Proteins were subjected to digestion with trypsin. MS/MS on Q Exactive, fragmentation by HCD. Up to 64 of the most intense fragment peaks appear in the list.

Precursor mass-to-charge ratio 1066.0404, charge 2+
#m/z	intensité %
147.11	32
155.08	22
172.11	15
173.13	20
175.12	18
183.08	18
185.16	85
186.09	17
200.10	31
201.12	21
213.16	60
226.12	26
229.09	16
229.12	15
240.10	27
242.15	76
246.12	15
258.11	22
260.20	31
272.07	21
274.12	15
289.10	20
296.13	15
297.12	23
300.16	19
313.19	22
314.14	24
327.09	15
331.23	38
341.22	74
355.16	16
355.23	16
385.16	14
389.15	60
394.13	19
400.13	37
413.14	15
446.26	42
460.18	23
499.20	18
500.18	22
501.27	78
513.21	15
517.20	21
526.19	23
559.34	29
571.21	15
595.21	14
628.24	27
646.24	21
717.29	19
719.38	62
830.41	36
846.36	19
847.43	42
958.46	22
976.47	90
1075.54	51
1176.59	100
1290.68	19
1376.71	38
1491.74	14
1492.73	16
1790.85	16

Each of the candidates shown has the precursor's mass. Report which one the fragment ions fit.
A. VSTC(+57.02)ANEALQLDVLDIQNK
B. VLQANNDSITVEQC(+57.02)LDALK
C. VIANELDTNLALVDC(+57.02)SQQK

(B)

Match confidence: 0.99
Annotation: y1 (147.11); int QA-CO (172.11); int SI-CO (173.13); a2 (185.16); int AN (186.09); int QA (200.10); int SI (201.12); b2 (213.16); int NN (229.09); int VE (229.12); int EQ-H2O (240.10); int LQ (242.15); int C(+57.02)L-CO (246.12); int EQ (258.11); y2 (260.20); int C(+57.02)L (274.12); int QC(+57.02) (289.10); int LDA (300.16); int LQA (313.19); int QAN (314.14); y3 (331.23); b3 (341.22); int C(+57.02)LD (389.15); y4 (446.26); int C(+57.02)LDA (460.18); int VEQC(+57.02) (517.20); y5 (559.34); y6 (719.38); y7-NH3 (830.41); y7 (847.43); y8-H2O (958.46); y8 (976.47); y9 (1075.54); y10 (1176.59); y12 (1376.71); y13 (1491.74); y13 iso1 (1492.73); y16 (1790.85)